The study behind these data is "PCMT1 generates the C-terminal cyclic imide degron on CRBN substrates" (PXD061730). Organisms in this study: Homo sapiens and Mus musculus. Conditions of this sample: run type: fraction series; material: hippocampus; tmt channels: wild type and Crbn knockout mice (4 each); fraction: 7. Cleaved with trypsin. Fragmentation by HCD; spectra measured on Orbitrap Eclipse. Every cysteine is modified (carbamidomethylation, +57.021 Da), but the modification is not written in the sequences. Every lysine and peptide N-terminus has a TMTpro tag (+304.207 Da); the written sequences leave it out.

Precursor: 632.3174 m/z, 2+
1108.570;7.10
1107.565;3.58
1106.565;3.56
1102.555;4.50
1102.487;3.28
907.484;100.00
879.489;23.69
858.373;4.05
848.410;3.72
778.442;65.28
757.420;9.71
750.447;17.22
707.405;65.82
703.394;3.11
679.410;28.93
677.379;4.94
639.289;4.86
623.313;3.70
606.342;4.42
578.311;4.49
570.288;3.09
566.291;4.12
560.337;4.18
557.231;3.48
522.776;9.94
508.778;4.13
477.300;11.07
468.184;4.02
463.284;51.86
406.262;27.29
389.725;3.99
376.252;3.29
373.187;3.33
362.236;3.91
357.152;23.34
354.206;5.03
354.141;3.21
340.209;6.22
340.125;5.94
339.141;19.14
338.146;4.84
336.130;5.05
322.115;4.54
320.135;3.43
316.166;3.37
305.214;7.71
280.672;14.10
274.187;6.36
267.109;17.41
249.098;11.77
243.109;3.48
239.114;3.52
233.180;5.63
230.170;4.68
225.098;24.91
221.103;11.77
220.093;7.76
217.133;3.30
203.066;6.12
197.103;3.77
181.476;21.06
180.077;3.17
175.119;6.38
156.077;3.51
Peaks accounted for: y2 at 220.09; y3 at 357.15; y5 at 557.23; y8 at 858.37; b1 at 406.26; b2 at 463.28; b3 at 560.34; b4 at 707.41; b5 at 778.44; b6 at 907.48; b7^2 at 522.78; b8^2 at 566.29; y2-NH3 at 203.07; y3-H2O at 339.14; y3-NH3 at 340.13; y4-H2O at 468.18; a4 at 679.41; a5 at 750.45; a6 at 879.49; parent-H2O^2 at 623.31; int HS-CO at 197.10; int HS at 225.10; int EH-CO at 239.11; int EH-H2O at 249.10; int EH at 267.11; int PFA at 316.17; int AEH-H2O at 320.14; int EHS-H2O at 336.13; int AEH at 338.15; int EHS at 354.14; int GPFA at 373.19; intact tag at 305.21
Proposed sequence: TGPFAEHSN
Certainty: 99%
PTMs: only the fixed ones | Formula: C49[13C]7H83N13[15N]2O18 | Calculated mass: 1262.6216 Da | Precursor error: -1.1 ppm | Share of listed intensity explained: 75% | Bond coverage: 8 of 8 | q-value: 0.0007 | Observed mass: 1262.620 Da | Termini: one end was not made by the enzyme